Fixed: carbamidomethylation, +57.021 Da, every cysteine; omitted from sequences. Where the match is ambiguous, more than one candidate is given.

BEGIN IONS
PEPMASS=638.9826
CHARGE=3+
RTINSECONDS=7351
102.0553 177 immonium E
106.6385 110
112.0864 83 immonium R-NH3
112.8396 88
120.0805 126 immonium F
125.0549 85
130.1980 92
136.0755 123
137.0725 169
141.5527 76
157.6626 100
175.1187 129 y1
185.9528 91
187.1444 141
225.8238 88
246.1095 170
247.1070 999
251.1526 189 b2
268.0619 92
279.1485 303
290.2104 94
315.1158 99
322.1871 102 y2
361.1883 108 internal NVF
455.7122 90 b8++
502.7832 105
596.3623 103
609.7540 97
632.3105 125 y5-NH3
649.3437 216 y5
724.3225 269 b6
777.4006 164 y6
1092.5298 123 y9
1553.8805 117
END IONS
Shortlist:
- HLSQEEVSDLQNNVFR [confident]
PTMs: none | Molecular formula: C81H127N25O29 | Backbone bonds with an ion: 8 of 15 | From protein: 2-oxoglutarate dehydrogenase, mitochondrial (LOC112275989, A0A2K1IIE6) | Location: 561-576 | Precursor neutral mass: 1913.926 Da

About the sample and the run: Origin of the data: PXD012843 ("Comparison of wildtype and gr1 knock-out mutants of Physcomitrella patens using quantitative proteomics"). The analysed material came from Physcomitrium patens. The sample: material: protonema; treatment: high light; time: 1 h; mixed genotypes: wild type background (plastid roGFP2 sensor line) and gr1 knockout. Proteins were cut into peptides with trypsin. Setup: Q Exactive, HCD.